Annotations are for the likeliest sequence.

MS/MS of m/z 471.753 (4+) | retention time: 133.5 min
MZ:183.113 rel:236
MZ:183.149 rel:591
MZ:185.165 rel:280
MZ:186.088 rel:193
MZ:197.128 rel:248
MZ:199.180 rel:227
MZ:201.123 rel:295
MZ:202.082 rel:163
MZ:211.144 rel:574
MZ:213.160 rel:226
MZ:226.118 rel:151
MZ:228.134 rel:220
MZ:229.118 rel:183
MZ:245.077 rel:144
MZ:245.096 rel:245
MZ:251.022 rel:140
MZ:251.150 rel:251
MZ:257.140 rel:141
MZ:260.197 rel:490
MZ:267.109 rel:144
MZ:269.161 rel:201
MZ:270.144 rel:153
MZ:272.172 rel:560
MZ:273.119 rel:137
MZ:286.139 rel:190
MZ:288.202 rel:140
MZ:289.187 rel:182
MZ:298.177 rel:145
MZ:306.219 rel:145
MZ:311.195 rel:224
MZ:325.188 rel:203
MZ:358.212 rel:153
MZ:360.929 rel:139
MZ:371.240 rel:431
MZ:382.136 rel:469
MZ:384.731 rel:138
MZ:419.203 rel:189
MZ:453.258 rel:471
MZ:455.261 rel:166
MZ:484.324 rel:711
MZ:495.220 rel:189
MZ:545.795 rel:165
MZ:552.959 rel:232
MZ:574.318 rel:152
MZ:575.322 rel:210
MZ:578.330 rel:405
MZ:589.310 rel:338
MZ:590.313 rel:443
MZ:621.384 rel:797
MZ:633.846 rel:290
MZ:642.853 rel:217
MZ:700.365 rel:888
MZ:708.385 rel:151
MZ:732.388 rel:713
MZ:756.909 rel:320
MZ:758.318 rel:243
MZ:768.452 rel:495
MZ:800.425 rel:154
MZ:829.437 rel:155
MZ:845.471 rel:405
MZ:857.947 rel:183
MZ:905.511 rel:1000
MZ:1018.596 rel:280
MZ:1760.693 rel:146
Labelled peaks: 272.172 [y2 +PR]; 371.240 [y3 +V]; 484.324 [y4 +I]; 621.384 [y5 +H]; 311.195 [y5++]; 768.452 [y6 +F]; 384.731 [y6++]; 905.511 [y7 +H]; 453.258 [y7++]; 1018.596 [y8 +I]; 578.330 [y9++ +H]; 642.853 [y10++ +E]; 700.365 [y11++ +D]; 756.909 [y12++ +I]; 800.425 [y13++ +S]; 552.959 [y14+++ +G]; 228.134 [b3 +VAG]; 633.846 [y10-H2O++]; 183.113 [internal SI-H2O]; 185.165 [internal IV-CO]; 186.088 [internal AGG]; 197.128 [internal VP]; 201.123 [internal SI]; 202.082 [internal GGS]; 213.160 [internal IV]; 229.118 [internal ID]; 245.077 [internal DE]; 251.150 [internal HI]; 267.109 [internal EH]; 273.119 [internal AGGS]; 382.136 [internal DEH]; 495.220 [internal IDEH]
Best candidate: VAGGSIDEHIHFHIVPR, 99%
Modifications: none
Chemical formula: C85H130N26O23
Calculated mass: 1882.9802 Da
Explained intensity: 58%
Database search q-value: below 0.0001
Protein: HIT family protein (CT0760, Q8KEC9)
Location: 116-132
Protein's organism: Chlorobaculum tepidum
Order taken from the database: V1-G3, P16-R17

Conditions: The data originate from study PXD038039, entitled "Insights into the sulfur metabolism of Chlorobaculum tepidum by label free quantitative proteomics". Source organism: Chlorobaculum tepidum TLS. Experimental condition: material: whole cell lysate; time: 20 hours post incubation. The protein sample was treated with trypsin for digestion. The fragmentation method was HCD.